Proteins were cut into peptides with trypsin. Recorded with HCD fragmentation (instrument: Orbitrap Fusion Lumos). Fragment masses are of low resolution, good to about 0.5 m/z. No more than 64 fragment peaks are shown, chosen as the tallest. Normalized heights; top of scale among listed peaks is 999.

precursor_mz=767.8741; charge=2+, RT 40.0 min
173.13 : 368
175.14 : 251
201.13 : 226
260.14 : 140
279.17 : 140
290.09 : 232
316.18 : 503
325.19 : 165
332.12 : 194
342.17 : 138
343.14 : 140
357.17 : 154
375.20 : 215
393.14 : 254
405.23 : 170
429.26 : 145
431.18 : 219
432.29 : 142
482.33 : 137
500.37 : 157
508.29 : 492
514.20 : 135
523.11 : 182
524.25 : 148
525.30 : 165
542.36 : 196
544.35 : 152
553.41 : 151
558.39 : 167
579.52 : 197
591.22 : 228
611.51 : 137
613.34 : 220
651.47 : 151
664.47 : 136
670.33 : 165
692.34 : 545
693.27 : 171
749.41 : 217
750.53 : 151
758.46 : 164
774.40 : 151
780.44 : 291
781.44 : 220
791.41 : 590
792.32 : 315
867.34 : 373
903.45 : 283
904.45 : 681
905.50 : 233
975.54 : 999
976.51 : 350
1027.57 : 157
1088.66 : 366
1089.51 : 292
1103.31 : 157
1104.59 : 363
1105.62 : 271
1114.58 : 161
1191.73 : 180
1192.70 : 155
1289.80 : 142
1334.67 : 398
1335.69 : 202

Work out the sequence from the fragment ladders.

Precursor neutral mass is 1533.734 Da (m/z 767.8741, charge state 2+).

From the C-terminus, the y series, with water plus one proton (19.018) as its origin:
y1 175.14: +156.12 = R
y2 290.09: +114.95 = D
y3 405.23: +115.14 = D
y? 591.22: +185.99 = a gap that fits W, or A + D, or E + G, or S + V (order open)
y? 692.34: +101.12 = T
y? 791.41: +99.07 = V
y? 904.45: +113.04 = L/I
y? 975.54: +71.09 = A
y? 1088.66: +113.12 = L/I
y? 1334.67: +246.01 = a gap that fits D + M, or F + V, or M(+15.99) + V (order open)
Between the last y ion and the whole peptide (MH+): 200.07 = a gap that fits A + E, or C + P, or L/I + S, or T + V (order open)

b series, read from the N-terminus, starting from a proton (1.007):
b2 201.13: +200.12 = a gap that fits A + E, or C + P, or L/I + S, or T + V (order open)
b3 316.18: +115.05 = D

Given the precursor mass, the b ion at 316.18 and the y ion at 1088.66 break bonds that are 130.91 apart: M

That gives (200.12 Da)DMLALVT(185.99 Da)DDR; these steps do not settle the rest. Any L could be I.

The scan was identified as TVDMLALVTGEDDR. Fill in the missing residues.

TV weighs 200.116, for the gap of 200.12.
GE weighs 186.064, for the gap of 185.99.
The peptide's calculated mass is 1533.734 Da.

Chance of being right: 0.99
Peak assignments:
175.14 y1
290.09 y2
405.23 y3
591.22 y5
692.34 y6
791.41 y7
904.45 y8
975.54 y9
1088.66 y10
1334.67 y12
201.13 b2
316.18 b3
774.40 y7-NH3
429.26 b4-H2O
542.36 b5-H2O
613.34 b6-H2O
173.13 a2
693.27 y6 isotope
792.32 y7 isotope
905.50 y8 isotope
976.51 y9 isotope
1089.51 y10 isotope
1335.69 y12 isotope